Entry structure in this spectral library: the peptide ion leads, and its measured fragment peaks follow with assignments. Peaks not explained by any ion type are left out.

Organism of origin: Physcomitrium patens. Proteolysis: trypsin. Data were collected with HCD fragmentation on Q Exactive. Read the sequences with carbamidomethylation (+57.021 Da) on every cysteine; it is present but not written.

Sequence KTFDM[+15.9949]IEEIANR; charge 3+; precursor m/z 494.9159
• 102.06 48 [E immonium]
• 120.08 48 [F immonium]
• 175.12 38 [y1]
• 230.15 16 [b2]
• 289.16 21 [y2]
• 360.20 90 [y3]
• 473.28 50 [y4]
• 492.25 25 [b4]
• 602.33 100 [y5]
• 639.28 29 [b5]
• 731.36 30 [y6]
• 752.36 18 [b6]
• 817.41 18 [b7-CH4SO]
• 1010.46 25 [b8]
Reliability: very high

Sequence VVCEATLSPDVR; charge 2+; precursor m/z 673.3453
• 133.04 34 [C(cam) immonium]
• 171.15 74 [a2]
• 173.13 63 [internal LS-CO]
• 175.12 21 [y1]
• 199.14 30 [b2]
• 201.12 44 [internal LS]
• 260.11 8 [internal VC]
• 262.08 20 [internal CE-CO]
• 274.19 100 [y2]
• 290.08 39 [internal CE]
• 312.15 7 [internal PDV]
• 359.18 18 [b3]
• 361.12 19 [internal CEA]
• 486.27 29 [y4]
• 565.76 7 [y10-NH3^2]
• 573.30 61 [y5]
• 686.38 40 [y6]
• 787.43 58 [y7]
• 840.45 10 [y8-H2O]
• 858.47 62 [y8]
• 987.50 28 [y9]
• 1147.54 50 [y10]
Reliability: very high